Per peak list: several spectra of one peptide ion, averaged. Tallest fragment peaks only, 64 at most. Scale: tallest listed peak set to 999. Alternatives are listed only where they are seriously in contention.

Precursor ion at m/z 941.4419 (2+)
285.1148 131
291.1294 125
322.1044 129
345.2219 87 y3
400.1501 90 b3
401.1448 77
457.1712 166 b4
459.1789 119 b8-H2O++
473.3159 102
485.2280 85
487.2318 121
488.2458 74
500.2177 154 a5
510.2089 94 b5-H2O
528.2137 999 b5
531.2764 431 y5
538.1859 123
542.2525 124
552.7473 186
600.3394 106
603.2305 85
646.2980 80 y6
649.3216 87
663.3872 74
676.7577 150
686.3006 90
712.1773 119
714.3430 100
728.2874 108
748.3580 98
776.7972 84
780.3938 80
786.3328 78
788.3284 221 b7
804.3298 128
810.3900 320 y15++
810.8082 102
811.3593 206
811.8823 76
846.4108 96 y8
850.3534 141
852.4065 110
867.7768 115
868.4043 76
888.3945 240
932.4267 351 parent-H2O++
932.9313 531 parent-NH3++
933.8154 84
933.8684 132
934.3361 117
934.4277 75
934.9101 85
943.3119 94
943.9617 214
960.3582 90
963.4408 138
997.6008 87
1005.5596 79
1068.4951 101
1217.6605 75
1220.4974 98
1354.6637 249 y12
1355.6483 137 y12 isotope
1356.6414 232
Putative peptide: FDHGAPYFTVTN[Deamidated]GEVAR
ID confidence: 0.99
Formula: C85H120N22O27; Explained intensity: 43%

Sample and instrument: Sample from Zea mays. How were the ions fragmented? By CID.